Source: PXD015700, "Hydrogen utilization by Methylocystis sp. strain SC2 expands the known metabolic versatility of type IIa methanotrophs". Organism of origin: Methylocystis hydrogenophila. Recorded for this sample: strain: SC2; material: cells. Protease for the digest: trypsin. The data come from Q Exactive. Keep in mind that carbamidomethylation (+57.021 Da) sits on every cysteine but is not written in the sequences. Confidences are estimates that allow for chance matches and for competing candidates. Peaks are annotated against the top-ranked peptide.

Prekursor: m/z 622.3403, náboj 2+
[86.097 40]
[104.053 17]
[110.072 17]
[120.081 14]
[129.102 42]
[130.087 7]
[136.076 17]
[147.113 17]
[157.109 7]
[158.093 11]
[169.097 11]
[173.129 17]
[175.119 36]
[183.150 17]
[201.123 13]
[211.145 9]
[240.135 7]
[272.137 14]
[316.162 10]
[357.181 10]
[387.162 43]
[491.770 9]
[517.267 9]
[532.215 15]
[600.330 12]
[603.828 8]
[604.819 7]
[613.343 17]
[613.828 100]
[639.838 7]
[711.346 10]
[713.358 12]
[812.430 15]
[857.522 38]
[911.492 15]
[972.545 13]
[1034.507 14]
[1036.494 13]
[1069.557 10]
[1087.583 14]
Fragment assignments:
y1 +R: 175.12
y8: 857.52
y9 +D: 972.55
y10 +D: 1087.58
b2 +RD: 272.14
b3 +D: 387.16
b6 +LNV: 713.36
b6^2+: 357.18
b7 +V: 812.43
b8 +V: 911.49
b10 +TG: 1069.56
y1-H2O: 157.11
y1-NH3: 158.09
y3-NH3: 316.16
p-H2O^2+: 613.34
p-NH3^2+: 613.83
internal VT-CO: 173.13
internal VT: 201.12
immonium L/I: 86.10
Candidates, best first:
1) RDDLNVVVTGR [0.99]
Molecular formula: C51H90N18O18
Calculated monoisotopic mass: 1242.6680 Da
Explained intensity: 61%
Bonds covered: 7 of 10
Protein: Corrinoid adenosyltransferase (cobO, A0A3G8M976)
Measured neutral mass: 1242.666 Da
Stretches of unproven order: L4-V6, T9-G10